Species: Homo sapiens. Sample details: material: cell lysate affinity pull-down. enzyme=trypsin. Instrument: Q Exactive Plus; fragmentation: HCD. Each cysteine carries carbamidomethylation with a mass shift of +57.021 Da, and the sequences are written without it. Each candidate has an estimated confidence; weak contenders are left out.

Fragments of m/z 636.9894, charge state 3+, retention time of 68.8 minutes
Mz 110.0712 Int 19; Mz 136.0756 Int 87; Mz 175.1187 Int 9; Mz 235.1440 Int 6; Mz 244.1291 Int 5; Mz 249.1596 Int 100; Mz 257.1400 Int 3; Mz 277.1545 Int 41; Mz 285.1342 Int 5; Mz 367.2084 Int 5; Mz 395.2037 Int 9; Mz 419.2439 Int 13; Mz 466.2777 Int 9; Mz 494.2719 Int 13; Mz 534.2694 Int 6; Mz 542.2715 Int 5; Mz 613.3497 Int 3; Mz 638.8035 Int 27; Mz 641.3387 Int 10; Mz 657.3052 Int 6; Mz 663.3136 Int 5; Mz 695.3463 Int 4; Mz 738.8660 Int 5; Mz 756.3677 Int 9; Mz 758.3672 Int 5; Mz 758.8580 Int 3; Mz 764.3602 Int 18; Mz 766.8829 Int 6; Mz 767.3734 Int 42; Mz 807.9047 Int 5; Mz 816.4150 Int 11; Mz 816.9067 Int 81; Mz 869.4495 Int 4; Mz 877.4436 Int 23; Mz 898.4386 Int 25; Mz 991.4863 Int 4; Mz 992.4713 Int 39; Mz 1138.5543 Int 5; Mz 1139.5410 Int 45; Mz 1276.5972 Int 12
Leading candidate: LYVGSLHFN(deam)ITEDMLR
Confidence in the match: 0.98
Modifications: deamidation on N9
Monoisotopic mass: 1907.9451 Da
Precursor error: +0.6 ppm
Explained intensity: 87%
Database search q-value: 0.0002
Observed mass: 1907.946 Da
Annotation: {"y1": 175.1187, "y3": 419.2439, "y4": 534.2694, "y5": 663.3136, "y6": 764.3602, "y7": 877.4436, "y8": 992.4713, "y9": 1139.5410, "y10": 1276.5972, "y10++": 638.8035, "y11++": 695.3463, "y12++": 738.8660, "y13++": 767.3734, "y14++": 816.9067, "y15++": 898.4386, "b2": 277.1545, "y13-H2O++": 758.3672, "y13-NH3++": 758.8580, "y14-H2O++": 807.9047, "a2": 249.1596, "internal VGS": 244.1291, "internal HF-CO": 257.1400, "internal HF": 285.1342, "internal GSLH": 395.2037, "immonium H": 110.0712, "immonium Y": 136.0756}